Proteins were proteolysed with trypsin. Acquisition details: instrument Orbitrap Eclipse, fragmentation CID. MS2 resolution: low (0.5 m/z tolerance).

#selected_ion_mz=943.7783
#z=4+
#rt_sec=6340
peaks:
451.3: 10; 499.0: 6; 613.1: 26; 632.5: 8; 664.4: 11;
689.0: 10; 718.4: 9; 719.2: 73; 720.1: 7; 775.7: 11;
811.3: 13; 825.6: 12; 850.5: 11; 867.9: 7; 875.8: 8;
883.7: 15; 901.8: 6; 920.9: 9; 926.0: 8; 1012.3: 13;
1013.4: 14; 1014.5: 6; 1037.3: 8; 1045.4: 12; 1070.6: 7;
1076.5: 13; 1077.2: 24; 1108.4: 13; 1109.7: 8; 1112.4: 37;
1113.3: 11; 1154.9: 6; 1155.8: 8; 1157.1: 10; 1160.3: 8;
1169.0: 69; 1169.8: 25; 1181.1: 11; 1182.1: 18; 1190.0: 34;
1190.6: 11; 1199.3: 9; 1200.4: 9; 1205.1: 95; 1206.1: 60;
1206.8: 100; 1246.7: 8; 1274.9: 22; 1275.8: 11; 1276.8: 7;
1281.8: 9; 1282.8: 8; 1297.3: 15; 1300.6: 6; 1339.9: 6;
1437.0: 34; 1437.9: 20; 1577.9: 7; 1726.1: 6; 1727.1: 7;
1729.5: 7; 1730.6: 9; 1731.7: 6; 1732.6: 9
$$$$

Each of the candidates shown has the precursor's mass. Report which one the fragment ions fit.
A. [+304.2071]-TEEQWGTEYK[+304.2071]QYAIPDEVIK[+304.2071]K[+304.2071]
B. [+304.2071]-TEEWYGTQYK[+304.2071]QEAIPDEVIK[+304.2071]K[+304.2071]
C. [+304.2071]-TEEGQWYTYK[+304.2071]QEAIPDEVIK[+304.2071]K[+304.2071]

(B)
b and y ions with a match: 16 for A, 26 for B and 20 for C.

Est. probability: 99%
Fragment annotation:
y1 451.3
y2 883.7
y3++ 499.0
y5++ 613.1
y6 1339.9
y7 1437.0
y7++ 719.2
y8++ 775.7
y9++ 811.3
y10++ 875.8
y12++ 1155.8
y13+++ 825.6
y14+++ 867.9
y15+++ 901.8
y16+++ 920.9
y18+++ 1037.3
b3 664.4
b4 850.5
b5 1013.4
b6 1070.6
b11++ 1012.3
b12++ 1076.5
b13++ 1112.4
b14++ 1169.0
b16++ 1274.9
b20+++ 1108.4
y5-H2O 1206.8
b8-H2O 1281.8
b5 isotope 1014.5
b8-H2O isotope 1282.8
y7 isotope 1437.9